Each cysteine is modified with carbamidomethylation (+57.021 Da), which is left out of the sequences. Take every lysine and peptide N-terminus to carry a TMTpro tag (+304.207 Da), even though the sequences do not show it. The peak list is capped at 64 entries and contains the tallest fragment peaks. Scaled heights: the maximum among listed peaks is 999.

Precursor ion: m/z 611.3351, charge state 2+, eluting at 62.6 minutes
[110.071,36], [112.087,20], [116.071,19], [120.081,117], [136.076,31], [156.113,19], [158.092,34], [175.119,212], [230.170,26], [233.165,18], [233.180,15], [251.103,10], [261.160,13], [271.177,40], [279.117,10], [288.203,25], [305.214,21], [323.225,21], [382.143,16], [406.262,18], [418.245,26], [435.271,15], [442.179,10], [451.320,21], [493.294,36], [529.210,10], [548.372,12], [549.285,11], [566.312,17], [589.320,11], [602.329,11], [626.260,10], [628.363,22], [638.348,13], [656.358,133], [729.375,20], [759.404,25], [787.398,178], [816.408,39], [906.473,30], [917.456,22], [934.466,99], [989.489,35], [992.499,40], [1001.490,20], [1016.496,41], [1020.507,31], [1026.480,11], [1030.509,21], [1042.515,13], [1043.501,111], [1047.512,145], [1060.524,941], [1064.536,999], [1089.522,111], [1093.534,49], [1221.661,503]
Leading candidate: TSYMFLR
Est. probability: 0.99
Chemical formula: C50[13C]7H89N11[15N]2O14S | Precursor mass error: +0.7 ppm | Backbone bonds with an ion: 6 of 6 | Source protein: Protein-serine/threonine kinase (Pdk3, A6IPZ9) | Position in protein: 44-50 | Measured neutral mass: 1220.656 Da
Annotation: {"imm. R-NH3": 112.09, "imm. F": 120.08, "imm. Y": 136.08, "y_1-NH3": 158.09, "y_1": 175.12, "y_2-NH3": 271.18, "y_2": 288.20, "cleaved tag": 305.21, "int. SYM": 382.14, "b_1": 406.26, "y_3-NH3": 418.25, "y_3": 435.27, "int. YMF": 442.18, "b_2": 493.29, "int. SYMF": 529.21, "y_4-NH3": 549.29, "y_4": 566.31, "precursor-H2O++": 602.33, "a_3": 628.36, "b_3-H2O": 638.35, "b_3": 656.36, "y_5": 729.38, "a_4": 759.40, "b_4": 787.40, "y_6": 816.41, "a_5": 906.47, "b_5": 934.47, "precursor": 1221.66}

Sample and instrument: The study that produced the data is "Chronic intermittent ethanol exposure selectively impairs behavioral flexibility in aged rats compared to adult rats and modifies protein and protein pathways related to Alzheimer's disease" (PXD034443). The sample was prepared from Rattus norvegicus. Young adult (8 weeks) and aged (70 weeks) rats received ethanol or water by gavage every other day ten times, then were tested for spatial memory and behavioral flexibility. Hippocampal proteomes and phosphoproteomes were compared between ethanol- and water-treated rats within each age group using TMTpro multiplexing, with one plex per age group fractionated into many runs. The sample: material: hippocampus; time: aged (70 weeks old at start); tmt mix: ethanol gavage and water gavage rats; fraction: 14. The proteins were cleaved with trypsin. Instrument: Q Exactive HF.